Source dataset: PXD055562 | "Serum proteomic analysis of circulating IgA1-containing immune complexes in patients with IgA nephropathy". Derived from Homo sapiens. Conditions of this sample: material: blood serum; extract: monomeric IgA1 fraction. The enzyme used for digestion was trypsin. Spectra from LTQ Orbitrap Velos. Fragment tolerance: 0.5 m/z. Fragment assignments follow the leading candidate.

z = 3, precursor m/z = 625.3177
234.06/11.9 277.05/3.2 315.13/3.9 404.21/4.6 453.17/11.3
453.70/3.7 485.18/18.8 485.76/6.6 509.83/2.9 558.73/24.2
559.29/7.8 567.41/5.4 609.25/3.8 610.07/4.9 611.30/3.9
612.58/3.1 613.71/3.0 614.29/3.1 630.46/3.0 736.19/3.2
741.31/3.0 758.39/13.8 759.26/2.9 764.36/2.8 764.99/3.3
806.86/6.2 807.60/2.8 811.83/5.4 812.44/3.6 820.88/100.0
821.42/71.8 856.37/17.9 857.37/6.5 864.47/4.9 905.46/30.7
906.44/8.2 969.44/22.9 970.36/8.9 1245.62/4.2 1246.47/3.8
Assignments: 234.06 is y2, 315.13 is y6++, 404.21 is y4, 453.17 is y8++, 485.18 is b8++, 509.83 is y9++, 567.41 is y10++, 741.31 is b6, 758.39 is y7, 759.26 is y7 isotope, 764.36 is b13++, 811.83 is b14-H2O++, 820.88 is b14++, 856.37 is b7, 857.37 is b7 isotope, 864.47 is b15++, 905.46 is y8, 906.44 is y8 isotope, 969.44 is b8, 970.36 is b8 isotope, 1245.62 is b10, 1246.47 is b10 isotope
Ranking:
1. HFEIDVDIFEPQGISK, 99%
Modifications: none; Precursor mass error: +2.9 ppm; Cleavages seen: 9 of 15; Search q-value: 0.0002; Source protein: Inter-alpha-trypsin inhibitor heavy chain H1 (ITIH1, P19827); Location: 189-204; Cleavage: one end was not made by the enzyme